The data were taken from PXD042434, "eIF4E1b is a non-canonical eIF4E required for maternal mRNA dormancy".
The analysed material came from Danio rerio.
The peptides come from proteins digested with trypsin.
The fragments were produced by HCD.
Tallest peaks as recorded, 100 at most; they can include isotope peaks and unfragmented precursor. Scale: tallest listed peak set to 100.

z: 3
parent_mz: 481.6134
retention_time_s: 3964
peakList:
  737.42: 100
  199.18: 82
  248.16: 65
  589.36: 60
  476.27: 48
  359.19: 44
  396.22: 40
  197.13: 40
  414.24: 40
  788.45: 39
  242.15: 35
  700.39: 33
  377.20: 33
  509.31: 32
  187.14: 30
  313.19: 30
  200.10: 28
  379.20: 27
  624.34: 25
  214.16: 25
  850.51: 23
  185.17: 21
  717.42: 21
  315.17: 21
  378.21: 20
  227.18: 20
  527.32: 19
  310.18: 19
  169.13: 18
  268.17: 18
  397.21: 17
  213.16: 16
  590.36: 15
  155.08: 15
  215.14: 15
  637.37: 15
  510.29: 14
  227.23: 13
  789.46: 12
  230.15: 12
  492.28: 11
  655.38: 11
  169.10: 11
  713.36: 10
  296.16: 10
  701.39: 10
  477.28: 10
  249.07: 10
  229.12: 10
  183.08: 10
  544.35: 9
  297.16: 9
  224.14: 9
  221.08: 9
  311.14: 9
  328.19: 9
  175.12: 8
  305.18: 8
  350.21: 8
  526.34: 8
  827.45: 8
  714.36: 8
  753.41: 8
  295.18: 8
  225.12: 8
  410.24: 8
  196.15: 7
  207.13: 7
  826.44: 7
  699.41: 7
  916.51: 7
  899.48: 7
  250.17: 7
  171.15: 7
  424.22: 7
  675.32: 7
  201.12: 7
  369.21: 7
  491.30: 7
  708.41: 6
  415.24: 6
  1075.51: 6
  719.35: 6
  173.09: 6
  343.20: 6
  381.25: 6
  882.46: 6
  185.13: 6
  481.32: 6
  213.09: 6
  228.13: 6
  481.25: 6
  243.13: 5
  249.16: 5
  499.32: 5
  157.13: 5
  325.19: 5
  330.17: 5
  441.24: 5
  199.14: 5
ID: QLATLQAQLVETK
Certainty: confident, 99%
Molecular formula: C63H111N17O21; Monoisotopic mass: 1441.8140 Da; Mass error: +3.0 ppm; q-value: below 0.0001; From protein: Myosin-10 isoform X1 (myh10, A0A8M3BA62); Protein positions: 1406-1418; Residues the ladder does not order: Q1-L2, T12-K13
Matched peaks:
155.08,int(AT-H2O)
157.13,int(LA-CO)
173.09,int(AT)
185.13,int(LA)
185.17,int(LV-CO)
187.14,int(TL-CO)
197.13,int(TL-H2O)
200.10,int(QA)
201.12,int(VE-CO)
213.16,int(LV)
214.16,a2
215.14,int(TL)
224.14,b2-H2O
225.12,b2-NH3
229.12,int(VE)
230.15,y2-H2O
242.15,b2
248.16,y2
249.16,y2 13C
296.16,b3-NH3
313.19,b3
325.19,int(TLQ-H2O)
330.17,int(VET)
343.20,int(TLQ)
350.21,y6-H2O²⁺
359.19,y3-H2O
377.20,y3
396.22,b4-H2O
397.21,b4-NH3
414.24,b4
415.24,b4 13C
441.24,int(LQAQ)
476.27,y4
477.28,y4 13C
499.32,a5
509.31,b5-H2O
510.29,b5-NH3
527.32,b5
589.36,y5
590.36,y5 13C
637.37,b6-H2O
655.38,b6
699.41,y6-H2O
700.39,y6-NH3
701.39,y6-NH3 13C
708.41,b7-H2O
717.42,y6
788.45,y7
789.46,y7 13C
899.48,y8-NH3
916.51,y8